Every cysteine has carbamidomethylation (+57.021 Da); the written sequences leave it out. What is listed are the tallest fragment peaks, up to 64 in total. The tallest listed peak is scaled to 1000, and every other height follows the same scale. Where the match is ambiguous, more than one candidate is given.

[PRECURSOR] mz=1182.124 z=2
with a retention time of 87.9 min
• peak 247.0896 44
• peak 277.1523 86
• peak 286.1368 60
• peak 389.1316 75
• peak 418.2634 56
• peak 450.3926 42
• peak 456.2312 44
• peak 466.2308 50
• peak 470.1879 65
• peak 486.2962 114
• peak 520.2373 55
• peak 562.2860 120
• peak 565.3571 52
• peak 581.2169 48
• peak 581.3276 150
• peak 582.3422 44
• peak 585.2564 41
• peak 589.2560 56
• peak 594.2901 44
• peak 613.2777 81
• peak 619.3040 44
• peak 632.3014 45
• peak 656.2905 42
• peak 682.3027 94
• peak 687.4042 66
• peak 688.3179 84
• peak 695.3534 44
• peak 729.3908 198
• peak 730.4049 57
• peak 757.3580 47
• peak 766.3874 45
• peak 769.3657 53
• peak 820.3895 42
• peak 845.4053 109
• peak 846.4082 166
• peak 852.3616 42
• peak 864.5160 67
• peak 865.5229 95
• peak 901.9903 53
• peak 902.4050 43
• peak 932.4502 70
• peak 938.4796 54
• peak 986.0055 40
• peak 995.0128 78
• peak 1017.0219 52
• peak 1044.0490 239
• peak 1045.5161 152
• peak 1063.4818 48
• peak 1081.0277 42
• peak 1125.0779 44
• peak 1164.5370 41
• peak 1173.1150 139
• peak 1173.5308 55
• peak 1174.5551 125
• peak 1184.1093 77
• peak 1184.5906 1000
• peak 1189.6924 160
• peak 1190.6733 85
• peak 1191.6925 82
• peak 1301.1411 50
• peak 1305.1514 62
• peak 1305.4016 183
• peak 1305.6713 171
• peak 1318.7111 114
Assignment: IYVGEGPESIEPLN[Deamidated]GLLYTGLK (0.85); or none of these (0.15)
Modified residues: deamidation on N14 | Chemical formula: C109H171N23O35 | Bond coverage: 10 of 21 | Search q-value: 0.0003 | Precursor neutral mass: 2362.233 Da | Order taken from the database: I1-Y2, V3-E5, P7-E8, P12-N14, G15-L17, T19-K22
What each peak is: 277.15 is b2+, 286.14 is int(VGE), 418.26 is y4+, 562.29 is b5+, 581.33 is y5+, 619.30 is b6+, 845.41 is b8+, 864.52 is y8+, 932.45 is b9+, 986.01 is y19-NH3++, 1044.05 is y20++, 1045.52 is b10+, 1173.12 is precursor-H2O++, 1174.56 is b11+, 1189.69 is y11+, 1318.71 is y12+

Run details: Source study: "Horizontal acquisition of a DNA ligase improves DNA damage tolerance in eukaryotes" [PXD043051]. The sample was taken from Adineta vaga. Experimental condition: material: whole animal soluble protein extract. Digest: trypsin. The instrument in this experiment was timsTOF Pro.